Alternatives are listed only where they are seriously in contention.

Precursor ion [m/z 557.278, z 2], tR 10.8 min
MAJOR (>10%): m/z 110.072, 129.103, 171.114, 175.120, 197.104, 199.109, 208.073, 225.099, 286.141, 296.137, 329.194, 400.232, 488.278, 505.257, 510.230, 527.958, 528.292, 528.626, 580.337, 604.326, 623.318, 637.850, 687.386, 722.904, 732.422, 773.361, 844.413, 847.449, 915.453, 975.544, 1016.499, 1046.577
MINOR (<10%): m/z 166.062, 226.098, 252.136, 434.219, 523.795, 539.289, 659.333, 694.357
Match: PTAANMQPQR (confident)
Calculated monoisotopic mass: 1112.5397 Da; Share of listed intensity explained: 20%; Bond coverage: 7 of 9; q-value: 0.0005; Precursor neutral mass: 1112.541 Da
Peak assignments: a2 (171.114), y1 (175.120), b2 (199.109), b3-H2O (252.136), y3 (400.232), y4 (528.292), y5 (659.333), y7 (844.413), y8 (915.453), y9 (1016.499)

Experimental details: This sample is of Acididesulfobacillus acetoxydans origin. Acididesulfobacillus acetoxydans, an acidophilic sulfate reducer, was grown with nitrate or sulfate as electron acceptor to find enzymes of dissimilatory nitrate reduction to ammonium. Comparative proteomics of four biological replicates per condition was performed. Sample details: strain: DSM 29876; material: cells; medium: anoxic basal medium with glycerol and yeast extract; time: mid-exponential phase; treatment: nitrate as electron acceptor (20 mM nitrate). enzyme=trypsin. The peptide ions were fragmented by HCD; the mass spectrometer was Orbitrap Exploris 480.